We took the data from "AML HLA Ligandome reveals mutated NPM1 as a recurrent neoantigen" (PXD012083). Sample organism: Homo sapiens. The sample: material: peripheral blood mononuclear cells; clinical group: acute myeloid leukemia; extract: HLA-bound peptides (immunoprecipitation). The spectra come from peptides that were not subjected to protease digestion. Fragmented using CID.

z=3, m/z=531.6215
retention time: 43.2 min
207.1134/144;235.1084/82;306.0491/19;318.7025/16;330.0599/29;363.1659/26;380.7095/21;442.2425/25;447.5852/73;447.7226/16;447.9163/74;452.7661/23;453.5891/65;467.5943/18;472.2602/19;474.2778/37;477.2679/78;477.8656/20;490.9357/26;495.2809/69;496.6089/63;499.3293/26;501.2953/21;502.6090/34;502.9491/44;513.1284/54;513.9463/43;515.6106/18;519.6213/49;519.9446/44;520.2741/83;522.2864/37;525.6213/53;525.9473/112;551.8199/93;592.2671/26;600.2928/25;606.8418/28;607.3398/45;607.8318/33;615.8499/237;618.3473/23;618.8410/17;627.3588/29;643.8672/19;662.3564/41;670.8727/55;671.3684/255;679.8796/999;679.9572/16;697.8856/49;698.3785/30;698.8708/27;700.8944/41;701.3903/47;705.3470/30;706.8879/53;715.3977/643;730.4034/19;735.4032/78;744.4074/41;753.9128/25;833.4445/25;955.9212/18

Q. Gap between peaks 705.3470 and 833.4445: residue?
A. The residue matching the gap of 128.0975 is lysine (K), residue mass 128.0950.

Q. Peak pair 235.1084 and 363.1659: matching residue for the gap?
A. Peak-to-peak difference 128.0575; matches glutamine (Q), residue mass 128.0586.

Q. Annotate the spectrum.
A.
- 207.11: a2
- 235.11: b2
- 363.17: b3
- 380.71: b6^2
- 453.59: y11^3
- 477.27: y12^3
- 495.28: y8^2
- 501.30: b8^2
- 525.62: prec-H2O^3
- 525.95: prec-NH3^3
- 551.82: y9^2
- 592.27: y5
- 606.84: y10-H2O^2
- 607.34: y10-NH3^2
- 615.85: y10^2
- 643.87: b10^2
- 670.87: y11-H2O^2
- 671.37: y11-NH3^2
- 679.88: y11^2
- 700.89: b11^2
- 701.39: b11^2 iso1
- 705.35: y6
- 706.89: y12-NH3^2
- 715.40: y12^2
- 735.40: b12-H2O^2
- 744.41: b12^2
- 833.44: y7

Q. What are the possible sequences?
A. YAQQLRKLRENSS (secure, 99%)